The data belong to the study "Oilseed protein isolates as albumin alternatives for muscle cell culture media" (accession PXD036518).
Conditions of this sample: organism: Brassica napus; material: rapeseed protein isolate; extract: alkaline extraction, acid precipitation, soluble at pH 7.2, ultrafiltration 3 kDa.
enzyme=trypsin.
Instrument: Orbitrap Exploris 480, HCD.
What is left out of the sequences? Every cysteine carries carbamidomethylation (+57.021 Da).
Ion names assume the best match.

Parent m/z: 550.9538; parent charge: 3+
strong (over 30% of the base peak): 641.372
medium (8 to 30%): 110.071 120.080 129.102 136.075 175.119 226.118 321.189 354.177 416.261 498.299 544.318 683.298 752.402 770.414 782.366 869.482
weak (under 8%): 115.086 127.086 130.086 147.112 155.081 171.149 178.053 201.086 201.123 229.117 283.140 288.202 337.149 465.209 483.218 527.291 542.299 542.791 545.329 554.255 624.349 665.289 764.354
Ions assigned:
175.119,y1 +R
288.202,y2 +I
416.261,y3 +Q
544.318,y4 +Q
641.372,y5 +P
321.189,y5++
770.414,y6 +E
869.482,y7 +V
155.081,b2 +GP
283.140,b3 +Q
354.177,b4 +A
483.218,b5 +E
554.255,b6 +A
683.298,b7 +E
782.366,b8 +V
527.291,y4-NH3
624.349,y5-NH3
752.402,y6-H2O
337.149,b4-NH3
465.209,b5-H2O
665.289,b7-H2O
764.354,b8-H2O
127.086,a2
201.086,int(AE)
201.123,int(EV-CO)
226.118,int(PQ)
229.117,int(EV)
First choice: GPQAEAEVVEPQQIR
Confidence in the match: almost certain
Alternatives: -
Formula: C70H115N21O25
Theoretical neutral mass: 1649.8373 Da
Intensity explained: 78%
Bond coverage: 13 of 14
Precursor neutral mass: 1649.840 Da
Stretches of unproven order: G1-P2